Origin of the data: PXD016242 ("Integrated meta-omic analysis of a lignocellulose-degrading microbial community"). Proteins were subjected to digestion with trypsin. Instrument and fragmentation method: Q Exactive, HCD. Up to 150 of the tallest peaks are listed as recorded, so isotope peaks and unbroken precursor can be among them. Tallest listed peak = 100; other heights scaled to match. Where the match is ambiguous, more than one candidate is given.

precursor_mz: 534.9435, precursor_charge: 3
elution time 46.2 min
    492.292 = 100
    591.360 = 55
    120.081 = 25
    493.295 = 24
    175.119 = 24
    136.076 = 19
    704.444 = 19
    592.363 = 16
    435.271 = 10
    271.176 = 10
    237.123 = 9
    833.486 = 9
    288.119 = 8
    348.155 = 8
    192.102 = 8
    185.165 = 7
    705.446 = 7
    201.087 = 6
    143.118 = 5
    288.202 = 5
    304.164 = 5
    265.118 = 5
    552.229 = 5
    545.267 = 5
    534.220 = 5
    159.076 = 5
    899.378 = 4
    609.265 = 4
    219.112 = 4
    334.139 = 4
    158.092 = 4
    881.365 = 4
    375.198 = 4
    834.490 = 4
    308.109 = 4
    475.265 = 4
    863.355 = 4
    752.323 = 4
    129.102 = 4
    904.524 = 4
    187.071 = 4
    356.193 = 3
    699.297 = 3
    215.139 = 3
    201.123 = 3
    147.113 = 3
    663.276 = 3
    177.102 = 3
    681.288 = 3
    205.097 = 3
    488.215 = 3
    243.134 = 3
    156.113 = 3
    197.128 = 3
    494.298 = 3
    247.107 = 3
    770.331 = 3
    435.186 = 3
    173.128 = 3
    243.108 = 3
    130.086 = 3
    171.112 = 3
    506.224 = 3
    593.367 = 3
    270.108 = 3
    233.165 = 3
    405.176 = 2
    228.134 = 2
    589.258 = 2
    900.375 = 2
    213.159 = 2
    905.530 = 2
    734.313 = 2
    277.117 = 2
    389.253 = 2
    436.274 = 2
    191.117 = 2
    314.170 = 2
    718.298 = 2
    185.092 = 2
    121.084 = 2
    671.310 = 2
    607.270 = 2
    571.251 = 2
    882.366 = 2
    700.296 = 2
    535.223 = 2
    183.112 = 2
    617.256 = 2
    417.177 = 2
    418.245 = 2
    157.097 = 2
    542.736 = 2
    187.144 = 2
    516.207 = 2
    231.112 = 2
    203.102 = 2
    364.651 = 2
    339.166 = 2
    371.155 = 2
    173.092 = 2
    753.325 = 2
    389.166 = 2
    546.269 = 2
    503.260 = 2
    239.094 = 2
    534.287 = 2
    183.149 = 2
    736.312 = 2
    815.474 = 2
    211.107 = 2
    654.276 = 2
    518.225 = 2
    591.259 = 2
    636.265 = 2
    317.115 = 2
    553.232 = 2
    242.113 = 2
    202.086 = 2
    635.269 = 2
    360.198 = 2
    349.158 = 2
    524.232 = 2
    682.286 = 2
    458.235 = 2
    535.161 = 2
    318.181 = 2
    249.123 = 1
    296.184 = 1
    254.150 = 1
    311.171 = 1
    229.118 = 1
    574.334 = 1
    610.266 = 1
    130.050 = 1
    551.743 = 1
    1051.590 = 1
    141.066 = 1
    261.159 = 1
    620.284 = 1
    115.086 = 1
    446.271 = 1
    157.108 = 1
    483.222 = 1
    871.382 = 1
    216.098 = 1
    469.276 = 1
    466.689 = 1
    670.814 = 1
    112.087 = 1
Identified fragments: 175.119 y1 +R; 288.202 y2 +I; 435.271 y3 +F; 492.292 y4 +G; 591.360 y5 +V; 296.184 y5(2+); 704.444 y6 +L; 833.486 y7 +E; 904.524 y8 +A; 1051.590 y9 +F; 265.118 b2 +YT; 552.229 b5 +TGE; 699.297 b6 +F; 770.331 b7 +A; 899.378 b8 +E; 157.108 y1-H2O; 158.092 y1-NH3; 271.176 y2-NH3; 418.245 y3-NH3; 475.265 y4-NH3; 574.334 y5-NH3; 815.474 y7-H2O; 247.107 b2-H2O; 348.155 b3-H2O; 405.176 b4-H2O; 681.288 b6-H2O; 752.323 b7-H2O; 881.365 b8-H2O; 237.123 a2; 524.232 a5; 871.382 a8; 129.102 int(VG-CO); 141.066 int(TG-H2O); 157.097 int(VG); 159.076 int(TG); 173.092 int(AE-CO); 177.102 int(GF-CO); 185.092 int(TT-H2O); 185.165 int(LV-CO); 187.071 int(GE); 191.117 int(FA-CO); 201.087 int(AE); 203.102 int(TT); 205.097 int(GF); 213.159 int(LV); 215.139 int(EL-CO); 219.112 int(FA); 233.165 int(FI-CO); 243.134 int(EL); 249.123 int(EF-CO); 261.159 int(FI); 270.108 int(TGE-H2O); 277.117 int(EF); 288.119 int(TGE); 304.164 int(VGF); 314.170 int(AEL); 318.181 int(GFI); 334.139 int(GEF); 389.166 int(TTGE); 435.186 int(TGEF); 112.087 imm R-NH3; 120.081 imm F; 136.076 imm Y; 121.084 imm F iso1; 349.158 b3-H2O iso1; 436.274 y3 iso1; 493.295 y4 iso1; 494.298 y4 iso2; 553.232 b5 iso1; 592.363 y5 iso1; 593.367 y5 iso2; 682.286 b6-H2O iso1; 700.296 b6 iso1; 705.446 y6 iso1; 753.325 b7-H2O iso1; 834.490 y7 iso1; 882.366 b8-H2O iso1; 900.375 b8 iso1; 905.530 y8 iso1
Assignment: YTTGEFAELVGFIR 0.99
Formula: C75H111N17O22; Monoisotopic mass: 1601.8090 Da; Mass error: -0.2 ppm; Intensity explained: 76%; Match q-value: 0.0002; Stretches of unproven order: Y1-T2, T3-E5